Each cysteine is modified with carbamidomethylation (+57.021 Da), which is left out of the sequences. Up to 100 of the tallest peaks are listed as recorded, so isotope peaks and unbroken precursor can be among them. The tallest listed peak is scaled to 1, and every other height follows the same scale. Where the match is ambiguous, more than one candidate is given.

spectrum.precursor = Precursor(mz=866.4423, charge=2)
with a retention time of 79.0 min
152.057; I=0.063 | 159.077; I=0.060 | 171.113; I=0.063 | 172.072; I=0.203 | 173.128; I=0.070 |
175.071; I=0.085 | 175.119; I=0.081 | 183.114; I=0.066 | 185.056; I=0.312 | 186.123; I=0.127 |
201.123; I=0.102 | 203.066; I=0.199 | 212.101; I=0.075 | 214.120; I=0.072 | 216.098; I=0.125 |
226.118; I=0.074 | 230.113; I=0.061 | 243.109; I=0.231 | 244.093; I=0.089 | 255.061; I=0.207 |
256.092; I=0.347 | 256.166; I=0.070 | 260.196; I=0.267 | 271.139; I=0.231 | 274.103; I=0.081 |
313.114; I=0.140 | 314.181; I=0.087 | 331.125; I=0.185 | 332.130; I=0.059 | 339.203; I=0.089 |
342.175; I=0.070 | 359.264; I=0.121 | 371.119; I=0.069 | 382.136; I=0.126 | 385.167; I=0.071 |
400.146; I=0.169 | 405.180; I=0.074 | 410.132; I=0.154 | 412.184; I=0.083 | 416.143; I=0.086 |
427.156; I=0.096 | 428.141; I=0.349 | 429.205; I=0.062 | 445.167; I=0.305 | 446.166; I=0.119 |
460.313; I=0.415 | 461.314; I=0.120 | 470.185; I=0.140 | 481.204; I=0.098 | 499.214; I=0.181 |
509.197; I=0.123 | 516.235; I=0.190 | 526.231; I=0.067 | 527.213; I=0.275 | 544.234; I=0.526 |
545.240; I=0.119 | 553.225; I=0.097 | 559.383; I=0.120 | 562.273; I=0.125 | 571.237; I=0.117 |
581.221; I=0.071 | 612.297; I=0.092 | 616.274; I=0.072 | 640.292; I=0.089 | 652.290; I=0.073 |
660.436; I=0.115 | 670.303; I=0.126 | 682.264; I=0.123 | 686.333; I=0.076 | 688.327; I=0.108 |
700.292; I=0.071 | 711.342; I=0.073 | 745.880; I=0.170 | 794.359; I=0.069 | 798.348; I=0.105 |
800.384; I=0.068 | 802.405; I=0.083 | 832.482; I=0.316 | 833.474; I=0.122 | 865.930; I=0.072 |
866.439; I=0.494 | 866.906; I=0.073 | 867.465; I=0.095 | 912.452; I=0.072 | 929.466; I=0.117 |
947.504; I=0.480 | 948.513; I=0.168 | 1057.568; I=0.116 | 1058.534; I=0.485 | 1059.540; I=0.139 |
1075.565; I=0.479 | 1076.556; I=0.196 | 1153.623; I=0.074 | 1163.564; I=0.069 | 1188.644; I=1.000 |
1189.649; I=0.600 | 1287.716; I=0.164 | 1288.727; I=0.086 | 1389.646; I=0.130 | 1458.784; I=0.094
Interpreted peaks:
mz,ion
260.196,y2
359.264,y3
460.313,y4
559.383,y5
660.436,y6
832.482,y8
947.504,y9
1075.565,y10
1188.644,y11
1287.716,y12
1458.784,y14
203.066,b2
274.103,b3
331.125,b4
445.167,b5
544.234,b6
1057.568,y10-H2O
1058.534,y10-NH3
185.056,b2-H2O
256.092,b3-H2O
313.114,b4-H2O
427.156,b5-H2O
428.141,b5-NH3
526.231,b6-H2O
527.213,b6-NH3
640.292,b7-NH3
175.071,a2
866.439,prec 2+
159.077,SA internal
172.072,GN internal
173.128,TV-CO internal
183.114,TV-H2O internal
186.123,NV-CO internal
201.123,TV internal
214.120,NV internal
216.098,SAG internal
243.109,AGN internal
244.093,QD internal
271.139,GNV internal
342.175,AGNV internal
416.143,QDGD internal
332.130,b4 iso1
461.314,y4 iso1
545.240,b6 iso1
948.513,y9 iso1
1059.540,y10-NH3 iso1
1189.649,y11 iso1
1288.727,y12 iso1
Rank 1: DSAGNVLQDGDTVTVIK
Reliability: high
Precursor error: +0.8 ppm | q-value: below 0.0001 | Protein: Alkylphosphonate utilization operon protein PhnA (phnA, Q1LDR6)

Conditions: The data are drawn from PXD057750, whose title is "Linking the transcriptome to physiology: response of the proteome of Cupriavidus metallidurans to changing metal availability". The biological material was derived from Cupriavidus metallidurans CH34. Cleavage enzyme: trypsin. Spectra were recorded on Orbitrap Exploris 480 using HCD fragmentation.